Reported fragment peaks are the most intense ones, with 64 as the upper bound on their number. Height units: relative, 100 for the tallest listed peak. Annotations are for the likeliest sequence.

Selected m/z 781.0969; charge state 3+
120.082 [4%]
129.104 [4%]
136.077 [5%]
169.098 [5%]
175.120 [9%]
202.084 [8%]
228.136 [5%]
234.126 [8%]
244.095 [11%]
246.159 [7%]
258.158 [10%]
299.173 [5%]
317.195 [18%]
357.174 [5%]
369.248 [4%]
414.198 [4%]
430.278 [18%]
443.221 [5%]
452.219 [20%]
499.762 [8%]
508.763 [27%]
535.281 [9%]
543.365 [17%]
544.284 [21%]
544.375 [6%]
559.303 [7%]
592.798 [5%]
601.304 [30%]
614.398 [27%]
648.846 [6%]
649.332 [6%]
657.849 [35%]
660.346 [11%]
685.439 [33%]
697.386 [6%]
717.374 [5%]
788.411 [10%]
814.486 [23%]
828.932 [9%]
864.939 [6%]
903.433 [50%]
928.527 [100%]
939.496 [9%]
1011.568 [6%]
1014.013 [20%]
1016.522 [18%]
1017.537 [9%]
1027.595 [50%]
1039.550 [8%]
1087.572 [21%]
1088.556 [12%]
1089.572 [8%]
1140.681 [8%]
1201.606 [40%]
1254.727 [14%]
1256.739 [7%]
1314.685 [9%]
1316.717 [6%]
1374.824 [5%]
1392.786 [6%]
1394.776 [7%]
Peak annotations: 175.120 y1, 246.159 y2, 317.195 y3, 430.278 y4, 543.365 y5, 614.398 y6, 685.439 y7, 814.486 y8, 928.527 y9, 1027.595 y10, 1140.681 y11, 1254.727 y12, 258.158 b2, 559.303 b5, 660.346 b6, 717.374 b7, 788.411 b8, 903.433 b9, 452.219 b9²⁺, 1016.522 b10, 508.763 b10²⁺, 1087.572 b11, 544.284 b11²⁺, 1201.606 b12, 601.304 b12²⁺, 1314.685 b13, 657.849 b13²⁺, 828.932 b16²⁺, 443.221 b9-H2O²⁺, 499.762 b10-H2O²⁺, 535.281 b11-H2O²⁺, 592.798 b12-NH3²⁺, 648.846 b13-H2O²⁺, 649.332 b13-NH3²⁺, 1039.550 b21-H2O²⁺, 228.136 internal-NL, 244.095 internal-NE, 299.173 internal-LAN, 414.198 internal-DLAN, 120.082 immonium F
Candidate peptides:
1. RTPGFTGADLANLVNEAALLAAR, 99%
Mods: none | Calculated mass: 2340.2550 Da | Bond coverage: 19 of 22 | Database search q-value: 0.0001 | Measured neutral mass: 2340.269 Da | Order not fixed by the main ion series: R1-T2, P3-F5

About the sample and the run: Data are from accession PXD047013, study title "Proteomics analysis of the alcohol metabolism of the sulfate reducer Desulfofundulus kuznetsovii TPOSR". Sample origin: Desulfofundulus sp. TPOSR. Experimental condition: strain: TPOSR (DSM 110707); genome: GCF_011393055.1; material: cells; treatment: lactate (20 mM) as electron donor; time: mid-exponential phase. Cleavage enzyme: trypsin. Mass spectrometer Orbitrap Exploris 480, fragmentation HCD.